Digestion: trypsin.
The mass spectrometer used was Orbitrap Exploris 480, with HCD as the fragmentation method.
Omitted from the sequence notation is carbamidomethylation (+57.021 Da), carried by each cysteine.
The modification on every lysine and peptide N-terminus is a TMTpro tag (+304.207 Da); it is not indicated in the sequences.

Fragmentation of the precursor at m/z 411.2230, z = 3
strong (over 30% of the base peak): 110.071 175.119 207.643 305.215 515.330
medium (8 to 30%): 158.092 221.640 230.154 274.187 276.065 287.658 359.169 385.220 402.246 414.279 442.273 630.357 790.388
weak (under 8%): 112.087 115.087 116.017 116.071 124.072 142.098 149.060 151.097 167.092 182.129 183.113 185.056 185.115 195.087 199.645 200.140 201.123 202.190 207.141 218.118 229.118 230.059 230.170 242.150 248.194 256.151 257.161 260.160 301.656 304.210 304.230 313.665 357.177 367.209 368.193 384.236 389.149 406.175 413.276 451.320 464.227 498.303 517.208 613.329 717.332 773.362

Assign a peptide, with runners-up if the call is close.
HCDLQVR
Estimated confidence: near certain, 99%

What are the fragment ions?
175.119  y1
274.187  y2
402.246  y3
515.330  y4
630.357  y5
790.388  y6
442.273  b1
221.640  b1(2+)
301.656  b2(2+)
717.332  b3
359.169  b3(2+)
158.092  y1-17
257.161  y2-17
384.236  y3-18
385.220  y3-17
498.303  y4-17
613.329  y5-17
773.362  y6-17
414.279  a1
201.123  int. DL-28
229.118  int. DL
242.150  int. LQ
276.065  int. CD
357.177  int. DLQ
389.149  int. CDL
517.208  int. CDLQ
110.071  H immonium
112.087  R-17 immonium
305.215  intact tag

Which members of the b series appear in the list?
b1, b2 and b3.